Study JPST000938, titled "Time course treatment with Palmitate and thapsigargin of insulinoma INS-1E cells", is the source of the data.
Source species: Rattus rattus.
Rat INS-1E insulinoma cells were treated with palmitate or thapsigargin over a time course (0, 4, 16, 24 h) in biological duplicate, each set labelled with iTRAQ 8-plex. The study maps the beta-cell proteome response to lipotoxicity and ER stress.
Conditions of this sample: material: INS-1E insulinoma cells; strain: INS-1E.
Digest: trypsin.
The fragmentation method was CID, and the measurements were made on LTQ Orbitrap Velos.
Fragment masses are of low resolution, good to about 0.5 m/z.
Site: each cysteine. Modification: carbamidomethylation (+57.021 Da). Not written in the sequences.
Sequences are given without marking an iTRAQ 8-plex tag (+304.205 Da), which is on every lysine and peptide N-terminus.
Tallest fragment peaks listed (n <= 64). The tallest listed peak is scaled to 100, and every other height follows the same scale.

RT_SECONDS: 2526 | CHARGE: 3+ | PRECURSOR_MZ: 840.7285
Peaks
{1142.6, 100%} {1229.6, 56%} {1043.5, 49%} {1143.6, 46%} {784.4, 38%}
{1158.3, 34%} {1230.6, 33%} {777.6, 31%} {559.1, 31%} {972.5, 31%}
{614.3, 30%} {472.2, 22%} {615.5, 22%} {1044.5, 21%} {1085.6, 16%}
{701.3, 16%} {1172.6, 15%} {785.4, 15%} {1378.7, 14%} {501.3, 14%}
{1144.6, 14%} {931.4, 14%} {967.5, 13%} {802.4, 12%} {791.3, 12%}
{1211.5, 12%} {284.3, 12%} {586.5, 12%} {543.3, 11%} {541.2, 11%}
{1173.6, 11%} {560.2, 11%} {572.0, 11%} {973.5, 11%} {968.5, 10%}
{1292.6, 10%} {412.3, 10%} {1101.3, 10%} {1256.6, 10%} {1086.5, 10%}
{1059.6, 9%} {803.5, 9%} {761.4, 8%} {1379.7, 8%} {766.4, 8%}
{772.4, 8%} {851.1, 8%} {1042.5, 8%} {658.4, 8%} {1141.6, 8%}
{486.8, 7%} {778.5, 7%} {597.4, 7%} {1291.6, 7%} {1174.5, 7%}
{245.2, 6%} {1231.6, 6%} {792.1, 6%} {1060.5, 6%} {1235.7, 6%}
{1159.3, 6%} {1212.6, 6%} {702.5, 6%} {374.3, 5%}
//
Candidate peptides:
  STGCDFAVSPNLM[Oxidation]PM[Oxidation]QQIST	probable, 90%
Error: -0.5 ppm; Cleavages seen: 7 of 19; Protein: Succinyl-CoA:3-ketoacid coenzyme A transferase 1, mitochondrial (Oxct1, B2GV06); Position in protein: 501-520; Stretches of unproven order: S1-F6, P10-L12, P14-Q17, I18-T20
Annotated peaks: 486.8 b6++, 572.0 b8++, 777.6 b12++, 802.4 y7-H2O+, 851.1 b13++, 967.5 y8+, 968.5 y8+ iso1, 972.5 b6+, 973.5 b6+ iso1, 1043.5 b7+, 1044.5 b7+ iso1, 1101.3 b17++, 1142.6 b8+, 1143.6 b8+ iso1, 1211.5 b9-H2O+, 1212.6 b9-H2O+ iso1, 1229.6 b9+, 1230.6 b9+ iso1, 1291.6 y11+, 1378.7 y12+, 1379.7 y12+ iso1